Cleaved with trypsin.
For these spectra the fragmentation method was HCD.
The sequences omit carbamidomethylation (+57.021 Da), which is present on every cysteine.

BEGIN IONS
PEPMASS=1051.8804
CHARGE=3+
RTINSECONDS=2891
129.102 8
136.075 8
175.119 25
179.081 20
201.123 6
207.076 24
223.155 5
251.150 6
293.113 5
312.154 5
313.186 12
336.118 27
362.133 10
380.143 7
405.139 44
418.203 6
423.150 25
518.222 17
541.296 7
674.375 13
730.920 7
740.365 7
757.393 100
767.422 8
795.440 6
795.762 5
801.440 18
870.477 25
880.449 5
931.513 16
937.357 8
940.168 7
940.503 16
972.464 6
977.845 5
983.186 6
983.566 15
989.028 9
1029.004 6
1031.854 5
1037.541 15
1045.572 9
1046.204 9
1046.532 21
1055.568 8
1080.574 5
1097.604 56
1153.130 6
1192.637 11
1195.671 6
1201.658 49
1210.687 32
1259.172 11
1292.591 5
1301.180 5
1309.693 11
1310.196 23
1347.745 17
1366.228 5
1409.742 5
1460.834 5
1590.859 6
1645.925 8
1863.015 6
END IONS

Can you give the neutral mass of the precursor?
First m/z − 1.00728, then × 3: 3152.619 Da.

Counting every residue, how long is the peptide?
It contains 27 residues.

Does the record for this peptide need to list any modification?
Yes, the peptide bears carbamylation on the N-terminus.

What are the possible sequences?
(+43.01)-YESLTDPSKLDSGKELHINLIPNKQDR (99%)

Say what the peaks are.
y1 (175.119); y3 (418.203); y6 (757.393); y7 (870.477); y8 (983.566); y9 (1097.604); y10 (1210.687); y11 (1347.745); y11^2+ (674.375); y12 (1460.834); y12^2+ (730.920); y13^2+ (795.440); y16^2+ (931.513); y17^2+ (989.028); y18^2+ (1045.572); y20^2+ (1153.130); y21^2+ (1201.658); y22^2+ (1259.172); y23^2+ (1309.693); y24^2+ (1366.228); y25^2+ (1409.742); y25^3+ (940.168); y26^3+ (983.186); b1 (207.076); b2 (336.118); b3 (423.150); b11 (1292.591); b17^2+ (972.464); b18^2+ (1029.004); y6-17 (740.365); y9-17 (1080.574); y23-17^2+ (1301.180); b3-18 (405.139); b4-18 (518.222); a1 (179.081); precursor-17^3+ (1046.204); internal SL (201.123); internal LH-28 (223.155); internal LH (251.150); internal PSK (313.186); internal PSKLD (541.296); immonium Y (136.075); y25^3+ 13C (940.503); precursor-17^3+ 13C (1046.532); y23^2+ 13C (1310.196)